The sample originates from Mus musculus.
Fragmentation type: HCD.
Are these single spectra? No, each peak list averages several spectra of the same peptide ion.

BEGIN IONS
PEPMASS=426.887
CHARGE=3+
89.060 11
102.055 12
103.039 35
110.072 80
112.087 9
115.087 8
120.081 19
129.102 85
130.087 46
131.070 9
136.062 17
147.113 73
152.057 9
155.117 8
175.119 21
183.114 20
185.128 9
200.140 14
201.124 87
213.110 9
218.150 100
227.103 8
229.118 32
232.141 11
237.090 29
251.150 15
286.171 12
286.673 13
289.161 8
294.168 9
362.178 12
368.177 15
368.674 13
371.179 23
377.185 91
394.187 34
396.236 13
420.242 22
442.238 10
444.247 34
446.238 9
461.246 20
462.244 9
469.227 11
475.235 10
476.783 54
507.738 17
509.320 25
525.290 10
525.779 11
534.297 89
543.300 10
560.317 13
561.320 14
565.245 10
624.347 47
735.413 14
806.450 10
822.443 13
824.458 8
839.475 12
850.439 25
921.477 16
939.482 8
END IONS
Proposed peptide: IDIGRLS(ph)PEAK
Confidence in the match: 0.99
Molecular formula: C52H92N15O20P
Theoretical neutral mass: 1277.6381 Da
Intensity explained: 45%
Backbone bonds with an ion: 5 of 10
Source protein: Tuberin (Tsc2, Q61037)
Residues: 1406-1416
Species: Mus musculus
Assignments: 147.113: y1 | 218.150: y2 | 444.247: y4 | 469.227: y8^2+ | 229.118: b2 | 129.102: y1-H2O | 130.087: y1-NH3 | 200.140: y2-H2O | 839.475: y8-H3PO4 | 420.242: y8-H3PO4^2+ | 476.783: y9-H3PO4^2+ | 534.297: y10-H3PO4^2+ | 201.124: a2 | 442.238: internal DIGR | 102.055: imm. E | 112.087: imm. R-NH3